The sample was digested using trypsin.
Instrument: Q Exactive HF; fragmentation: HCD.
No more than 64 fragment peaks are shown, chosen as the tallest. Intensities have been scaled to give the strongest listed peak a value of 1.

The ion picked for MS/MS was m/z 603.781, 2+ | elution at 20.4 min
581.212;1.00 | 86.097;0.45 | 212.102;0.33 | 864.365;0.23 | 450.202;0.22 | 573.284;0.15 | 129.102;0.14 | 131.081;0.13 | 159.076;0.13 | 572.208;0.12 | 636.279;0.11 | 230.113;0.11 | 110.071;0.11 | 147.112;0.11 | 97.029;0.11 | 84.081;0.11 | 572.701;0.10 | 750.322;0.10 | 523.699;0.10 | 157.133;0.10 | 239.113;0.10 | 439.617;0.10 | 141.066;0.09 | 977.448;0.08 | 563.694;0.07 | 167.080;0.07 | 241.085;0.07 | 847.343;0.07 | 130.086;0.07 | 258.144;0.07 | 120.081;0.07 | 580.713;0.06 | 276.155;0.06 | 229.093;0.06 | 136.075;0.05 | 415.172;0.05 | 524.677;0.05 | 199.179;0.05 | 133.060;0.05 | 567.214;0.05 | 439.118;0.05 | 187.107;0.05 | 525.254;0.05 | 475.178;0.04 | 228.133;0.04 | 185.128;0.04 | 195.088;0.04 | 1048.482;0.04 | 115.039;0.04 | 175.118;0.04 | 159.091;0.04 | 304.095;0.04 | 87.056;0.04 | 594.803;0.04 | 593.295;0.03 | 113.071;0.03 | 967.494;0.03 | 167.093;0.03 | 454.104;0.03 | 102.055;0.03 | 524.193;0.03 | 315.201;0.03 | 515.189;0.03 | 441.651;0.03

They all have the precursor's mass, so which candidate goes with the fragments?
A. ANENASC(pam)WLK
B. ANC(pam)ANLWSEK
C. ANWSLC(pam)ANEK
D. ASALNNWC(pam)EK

Answer: D
A count of matched b and y ions gives 1 for A, 2 for B, 2 for C and 10 for D.

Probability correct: 0.90
Peak labels: 84.081 -> imm K-17 | 86.097 -> imm L/I | 87.056 -> imm N | 102.055 -> imm E | 129.102 -> y1-18 | 130.086 -> y1-17 | 131.081 -> a2 | 141.066 -> b2-18 | 147.112 -> y1 | 159.076 -> b2 | 159.091 -> imm W | 212.102 -> b3-18 | 230.113 -> b3 | 258.144 -> y2-18 | 276.155 -> y2 | 415.172 -> internal-NNW | 450.202 -> y3 | 475.178 -> internal-NWC(pam) | 636.279 -> y4 | 750.322 -> y5 | 847.343 -> y6-17 | 864.365 -> y6 | 977.448 -> y7 | 1048.482 -> y8